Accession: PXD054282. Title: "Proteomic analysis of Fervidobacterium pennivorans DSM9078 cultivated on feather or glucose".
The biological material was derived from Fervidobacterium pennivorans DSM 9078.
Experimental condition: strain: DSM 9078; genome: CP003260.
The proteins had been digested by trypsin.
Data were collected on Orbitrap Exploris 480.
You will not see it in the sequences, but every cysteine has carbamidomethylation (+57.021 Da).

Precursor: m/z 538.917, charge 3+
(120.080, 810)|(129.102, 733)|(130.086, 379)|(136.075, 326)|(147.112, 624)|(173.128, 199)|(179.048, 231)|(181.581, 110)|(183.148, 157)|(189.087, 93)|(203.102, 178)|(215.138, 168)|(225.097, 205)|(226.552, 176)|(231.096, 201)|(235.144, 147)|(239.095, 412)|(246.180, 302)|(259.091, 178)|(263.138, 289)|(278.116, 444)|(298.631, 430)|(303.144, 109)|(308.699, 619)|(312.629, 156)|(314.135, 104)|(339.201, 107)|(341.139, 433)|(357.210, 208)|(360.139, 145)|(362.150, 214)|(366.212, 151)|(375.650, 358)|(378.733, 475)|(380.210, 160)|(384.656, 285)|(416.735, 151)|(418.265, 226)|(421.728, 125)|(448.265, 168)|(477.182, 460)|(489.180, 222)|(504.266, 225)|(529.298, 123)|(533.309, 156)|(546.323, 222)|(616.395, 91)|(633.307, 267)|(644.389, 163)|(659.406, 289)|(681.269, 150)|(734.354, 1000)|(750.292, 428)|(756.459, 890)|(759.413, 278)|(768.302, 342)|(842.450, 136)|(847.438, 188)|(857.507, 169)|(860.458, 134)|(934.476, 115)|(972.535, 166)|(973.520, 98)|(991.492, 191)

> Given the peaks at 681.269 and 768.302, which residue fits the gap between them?
A gap of 87.033 fits serine (S), residue mass 87.032.

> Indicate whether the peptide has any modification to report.
Nope.

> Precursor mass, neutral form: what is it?
Subtract 1.00728 from the m/z and multiply the result by 3: 1613.729 Da.

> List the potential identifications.
HSHDFGSITEEEVK, 99%

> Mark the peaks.
734.354: y6; 120.080: imm F; 129.102: y1-H2O; 147.112: y1; 477.182: b4; 341.139: b6++; 750.292: b7-H2O; 239.095: b4++; 130.086: y1-NH3; 375.650: b7-H2O++; 768.302: b7; 246.180: y2; 384.656: b7++; 633.307: y5; 504.266: y4; 489.180: int. TEEE; 357.210: y3-H2O; 225.097: b2; 231.096: int. TE; 991.492: y9; 847.438: y7; 259.091: int. EE; 203.102: int. TE-CO; 215.138: int. IT; 312.629: b5++; 681.269: b6; 360.139: int. TEE; 934.476: y8; 181.581: b3++

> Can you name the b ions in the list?
b2, b3, b4, b5, b6 and b7.

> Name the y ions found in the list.
y1, y2, y4, y5, y6, y7, y8 and y9.

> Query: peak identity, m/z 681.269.
You are looking at b6 at m/z 681.269, which corresponds to the first 6 residues (HSHDFG), charge 1+.

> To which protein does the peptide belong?
Galactose-1-phosphate uridylyltransferase (Ferpe_0462, H9UAQ8), residues 239 to 252.